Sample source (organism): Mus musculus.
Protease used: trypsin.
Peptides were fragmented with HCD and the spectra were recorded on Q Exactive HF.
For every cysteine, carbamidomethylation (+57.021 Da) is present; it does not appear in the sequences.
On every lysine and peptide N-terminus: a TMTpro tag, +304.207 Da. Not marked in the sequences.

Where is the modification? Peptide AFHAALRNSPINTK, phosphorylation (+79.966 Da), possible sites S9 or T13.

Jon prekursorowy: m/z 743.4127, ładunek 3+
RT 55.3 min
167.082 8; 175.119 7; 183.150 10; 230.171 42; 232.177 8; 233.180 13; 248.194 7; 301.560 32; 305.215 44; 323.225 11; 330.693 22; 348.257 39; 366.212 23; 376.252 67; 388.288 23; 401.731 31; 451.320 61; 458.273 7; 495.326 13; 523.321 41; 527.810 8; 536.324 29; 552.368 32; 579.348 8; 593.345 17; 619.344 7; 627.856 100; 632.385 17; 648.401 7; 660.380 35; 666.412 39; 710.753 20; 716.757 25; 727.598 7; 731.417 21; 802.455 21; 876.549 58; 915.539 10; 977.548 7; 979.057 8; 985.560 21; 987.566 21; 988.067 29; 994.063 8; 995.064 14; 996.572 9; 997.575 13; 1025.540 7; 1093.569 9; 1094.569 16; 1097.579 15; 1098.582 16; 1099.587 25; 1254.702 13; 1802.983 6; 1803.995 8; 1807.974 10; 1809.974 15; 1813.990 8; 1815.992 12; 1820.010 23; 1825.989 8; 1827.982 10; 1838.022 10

On the basis of y2 at 552.368, y3 at 666.412 and y5 at 876.549, the site that fits is S9, not T13. It is on S9, making the peptide AFHAALRNS[Phospho]PINTK.

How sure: high, 99%
Fragment annotation:
b9-H3PO4++: 627.856
b1: 376.252
y1: 451.320
y5: 876.549
intact tag: 305.215
b2: 523.321
a1: 348.257
y3: 666.412
b3: 660.380
y2: 552.368
b5++: 401.731
b7++: 536.324
b4++: 366.212
b3++: 330.693
b5: 802.455
b4: 731.417
parent-H3PO4+++: 710.753
b8++: 593.345
a3: 632.385
b9-H3PO4: 1254.702
a2: 495.326
b6: 915.539
b7-NH3++: 527.810
b6++: 458.273
y6-H2O: 1025.540
y3-H2O: 648.401